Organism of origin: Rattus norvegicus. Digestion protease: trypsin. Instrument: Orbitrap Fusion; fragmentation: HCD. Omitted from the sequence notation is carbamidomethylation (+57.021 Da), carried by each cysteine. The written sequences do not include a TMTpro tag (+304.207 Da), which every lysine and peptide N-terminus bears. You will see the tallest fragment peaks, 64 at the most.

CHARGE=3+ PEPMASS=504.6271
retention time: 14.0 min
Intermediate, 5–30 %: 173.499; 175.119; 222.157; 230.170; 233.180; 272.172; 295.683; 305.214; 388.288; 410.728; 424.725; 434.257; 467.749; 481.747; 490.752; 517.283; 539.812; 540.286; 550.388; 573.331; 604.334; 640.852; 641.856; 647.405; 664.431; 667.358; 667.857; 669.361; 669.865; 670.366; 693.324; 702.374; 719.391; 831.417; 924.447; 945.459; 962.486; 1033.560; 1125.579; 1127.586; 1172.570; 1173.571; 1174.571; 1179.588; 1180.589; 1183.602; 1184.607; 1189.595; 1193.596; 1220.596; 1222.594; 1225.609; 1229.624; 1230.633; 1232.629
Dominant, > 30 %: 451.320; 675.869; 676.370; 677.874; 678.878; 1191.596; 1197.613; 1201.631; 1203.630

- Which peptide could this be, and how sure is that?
  EREENVK
Conf.: 0.99

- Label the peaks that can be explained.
  451.320 [y1]; 305.214 [intact tag]; 434.257 [b1]; 481.747 [b5²⁺]; 702.374 [b3-NH3]; 573.331 [b2-NH3]; 664.431 [y3]; 295.683 [b2²⁺]; 424.725 [b4²⁺]; 550.388 [y2]; 831.417 [b4-NH3]; 945.459 [b5-NH3]; 962.486 [b5]; 647.405 [y3-NH3]; 539.812 [y6²⁺]

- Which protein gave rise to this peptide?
  Cullin-associated NEDD8-dissociated protein 1 (Cand1, P97536), residues 385 to 391; the same sequence is also encoded elsewhere (other genes: 1).